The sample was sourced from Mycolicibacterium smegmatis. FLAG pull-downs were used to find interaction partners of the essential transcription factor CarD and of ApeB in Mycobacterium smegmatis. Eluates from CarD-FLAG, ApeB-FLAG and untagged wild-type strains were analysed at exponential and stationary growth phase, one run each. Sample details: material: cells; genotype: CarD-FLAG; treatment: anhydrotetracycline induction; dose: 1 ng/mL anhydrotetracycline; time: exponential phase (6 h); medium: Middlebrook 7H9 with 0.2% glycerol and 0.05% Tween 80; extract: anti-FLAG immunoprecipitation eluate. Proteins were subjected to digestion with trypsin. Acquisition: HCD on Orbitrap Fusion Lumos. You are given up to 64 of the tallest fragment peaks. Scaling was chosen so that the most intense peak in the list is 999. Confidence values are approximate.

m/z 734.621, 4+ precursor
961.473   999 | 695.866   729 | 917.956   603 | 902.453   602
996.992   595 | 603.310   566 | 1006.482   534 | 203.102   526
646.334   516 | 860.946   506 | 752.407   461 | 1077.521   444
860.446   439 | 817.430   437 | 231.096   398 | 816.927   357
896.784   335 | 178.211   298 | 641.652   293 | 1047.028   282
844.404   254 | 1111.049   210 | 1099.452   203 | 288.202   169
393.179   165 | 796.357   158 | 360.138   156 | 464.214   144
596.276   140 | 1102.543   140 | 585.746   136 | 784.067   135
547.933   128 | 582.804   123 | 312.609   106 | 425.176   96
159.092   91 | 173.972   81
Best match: TEELNKEVASN[Deamidated]SELVQSSRSEVTELR - 98%
Elemental formula: C120H203N35O50
Monoisotopic mass: 2934.4418 Da
Matched intensity: 64%
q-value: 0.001
Source protein: Keratin, type I cytoskeletal 16 (KRT16, P08779)
Observed mass: 2934.455 Da
Stretches of unproven order: T1-E2, L4-K6, Q16-E24, L25-R26
Annotated peaks:
a2: 203.102
b2: 231.096
y2: 288.202
b3: 360.138
y11(2+): 646.334
y12(2+): 695.866
y13(2+): 752.407
y14(2+): 816.927
y14(2+)+i: 817.430
b7: 844.404
y15(2+): 860.446
y15(2+)+i: 860.946
y24(3+): 902.453
y16(2+): 917.956
y17(2+): 961.473
y18(2+): 996.992
y20-NH3(2+): 1102.543
y20(2+): 1111.049